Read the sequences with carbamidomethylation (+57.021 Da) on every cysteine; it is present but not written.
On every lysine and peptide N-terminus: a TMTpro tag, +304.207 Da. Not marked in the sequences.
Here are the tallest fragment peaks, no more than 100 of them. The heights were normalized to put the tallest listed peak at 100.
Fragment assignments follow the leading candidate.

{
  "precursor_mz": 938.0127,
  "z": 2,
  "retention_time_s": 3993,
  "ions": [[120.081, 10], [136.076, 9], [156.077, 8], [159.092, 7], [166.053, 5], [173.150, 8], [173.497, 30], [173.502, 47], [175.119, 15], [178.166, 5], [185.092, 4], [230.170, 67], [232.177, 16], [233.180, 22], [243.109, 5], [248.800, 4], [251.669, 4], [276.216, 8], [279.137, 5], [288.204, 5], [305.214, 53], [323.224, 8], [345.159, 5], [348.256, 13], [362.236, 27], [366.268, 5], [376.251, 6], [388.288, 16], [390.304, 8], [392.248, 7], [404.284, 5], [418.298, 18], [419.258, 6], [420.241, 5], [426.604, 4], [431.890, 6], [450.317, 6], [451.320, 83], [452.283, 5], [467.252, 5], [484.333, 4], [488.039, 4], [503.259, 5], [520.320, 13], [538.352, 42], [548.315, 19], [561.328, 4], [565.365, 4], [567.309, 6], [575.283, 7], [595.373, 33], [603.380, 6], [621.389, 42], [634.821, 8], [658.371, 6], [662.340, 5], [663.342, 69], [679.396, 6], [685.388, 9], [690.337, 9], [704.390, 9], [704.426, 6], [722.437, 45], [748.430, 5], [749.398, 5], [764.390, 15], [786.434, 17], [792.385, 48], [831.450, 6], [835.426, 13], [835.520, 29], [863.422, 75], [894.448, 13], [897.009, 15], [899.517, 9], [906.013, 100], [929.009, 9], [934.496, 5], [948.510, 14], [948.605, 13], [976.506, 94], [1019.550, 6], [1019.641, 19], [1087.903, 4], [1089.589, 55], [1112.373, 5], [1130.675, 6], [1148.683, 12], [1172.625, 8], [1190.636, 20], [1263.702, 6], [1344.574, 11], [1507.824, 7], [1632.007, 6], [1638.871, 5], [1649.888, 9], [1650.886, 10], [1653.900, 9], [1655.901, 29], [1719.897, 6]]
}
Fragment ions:
ion	m/z
W immonium	159.092
intact tag	305.214
b1	362.236
y1	451.320
a2	520.320
y2	538.352
b2	548.315
y3-CH4SO	621.389
b3	663.342
y3	685.388
y4-CH4SO	722.437
a4	764.390
y4	786.434
b4	792.385
a5	835.426
y5-CH4SO	835.520
b5	863.422
y5	899.517
precursor-CH4SO++	906.013
precursor-H2O++	929.009
a6	948.510
y6-CH4SO	948.605
b6	976.506
y7-CH4SO	1019.641
b7	1089.589
y8-CH4SO	1148.683
b8-H2O	1172.625
b8	1190.636
Call: GWDEALLTM[+15.9949]SK (prob. 0.99)
Formula: C71[13C]14H137N15[15N]4O25S; Precursor mass error: +0.2 ppm; Explained intensity: 58%; Cleavages seen: 10 of 10; Source protein: peptidylprolyl isomerase (Fkbp3, A0A8I6AGJ8); Measured neutral mass: 1874.011 Da

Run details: Species: Rattus norvegicus. Recorded for this sample: material: whole brain. Proteolytic enzyme: trypsin. Peptides were fragmented with HCD and the spectra were recorded on Orbitrap Fusion.